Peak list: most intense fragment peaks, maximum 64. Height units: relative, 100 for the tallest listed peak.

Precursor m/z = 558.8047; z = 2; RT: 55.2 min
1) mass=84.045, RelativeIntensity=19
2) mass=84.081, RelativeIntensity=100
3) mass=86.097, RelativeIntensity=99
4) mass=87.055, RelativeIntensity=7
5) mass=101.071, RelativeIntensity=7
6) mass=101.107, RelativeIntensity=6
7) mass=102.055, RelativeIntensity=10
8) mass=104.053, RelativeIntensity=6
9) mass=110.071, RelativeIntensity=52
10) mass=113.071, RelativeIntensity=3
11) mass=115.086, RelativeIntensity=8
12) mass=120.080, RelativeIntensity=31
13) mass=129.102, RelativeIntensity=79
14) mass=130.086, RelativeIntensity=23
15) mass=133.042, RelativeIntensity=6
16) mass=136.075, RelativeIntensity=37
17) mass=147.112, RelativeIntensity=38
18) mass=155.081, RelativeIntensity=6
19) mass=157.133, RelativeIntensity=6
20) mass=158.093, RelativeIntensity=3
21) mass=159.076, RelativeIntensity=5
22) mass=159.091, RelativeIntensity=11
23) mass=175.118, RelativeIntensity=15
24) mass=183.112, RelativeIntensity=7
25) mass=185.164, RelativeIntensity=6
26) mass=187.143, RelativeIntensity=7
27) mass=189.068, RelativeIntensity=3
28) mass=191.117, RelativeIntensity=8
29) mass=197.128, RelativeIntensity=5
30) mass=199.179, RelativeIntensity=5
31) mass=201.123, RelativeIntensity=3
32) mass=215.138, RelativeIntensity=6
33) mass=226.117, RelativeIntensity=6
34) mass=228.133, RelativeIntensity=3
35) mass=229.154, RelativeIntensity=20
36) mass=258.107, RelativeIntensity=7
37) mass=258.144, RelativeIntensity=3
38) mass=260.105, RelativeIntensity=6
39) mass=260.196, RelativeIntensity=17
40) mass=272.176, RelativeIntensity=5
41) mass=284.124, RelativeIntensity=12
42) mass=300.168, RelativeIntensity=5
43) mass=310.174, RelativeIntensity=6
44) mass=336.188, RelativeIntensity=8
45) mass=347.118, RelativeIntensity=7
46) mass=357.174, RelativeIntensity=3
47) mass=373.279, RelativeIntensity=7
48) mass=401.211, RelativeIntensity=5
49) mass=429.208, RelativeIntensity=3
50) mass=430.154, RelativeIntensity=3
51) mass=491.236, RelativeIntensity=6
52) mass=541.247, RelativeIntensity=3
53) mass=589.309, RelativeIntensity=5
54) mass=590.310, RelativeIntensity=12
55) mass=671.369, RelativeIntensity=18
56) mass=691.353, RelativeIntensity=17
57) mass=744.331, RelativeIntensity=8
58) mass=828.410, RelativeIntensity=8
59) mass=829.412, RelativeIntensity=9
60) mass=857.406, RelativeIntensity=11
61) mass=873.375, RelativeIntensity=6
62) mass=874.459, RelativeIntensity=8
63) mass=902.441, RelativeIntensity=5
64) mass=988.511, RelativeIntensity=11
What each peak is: 147.112: y1 +K, 260.196: y2 +I, 373.279: y3 +L, 874.459: y7, 988.511: y8 +N, 300.168: b3 +KNG, 429.208: b4 +E, 744.331: b6 +EW, 857.406: b7 +L, 129.102: y1-H2O, 130.086: y1-NH3, 671.369: y5-NH3, 336.188: y5-NH3++, 226.117: b2-NH3, 101.107: a1, 272.176: a3, 401.211: a4, 829.412: a7, 430.154: NGEE internal, 84.045: imm E-H2O, 84.081: imm K-NH3, 86.097: imm L/I, 87.055: imm N, 102.055: imm E, 159.091: imm W
Match: KNGEEWLIK (firm)
Precursor mass error: -2.4 ppm | Matched intensity: 59% | Bond coverage: 7 of 8 | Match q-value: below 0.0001

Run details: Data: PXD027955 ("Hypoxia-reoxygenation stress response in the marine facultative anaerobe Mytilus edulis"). Taxonomy: Mytilus edulis. Sample conditions: material: digestive gland mitochondria; extract: phosphoprotein enrichment; treatment: normoxic control. The protein sample was treated with trypsin for digestion. Acquired on Q Exactive.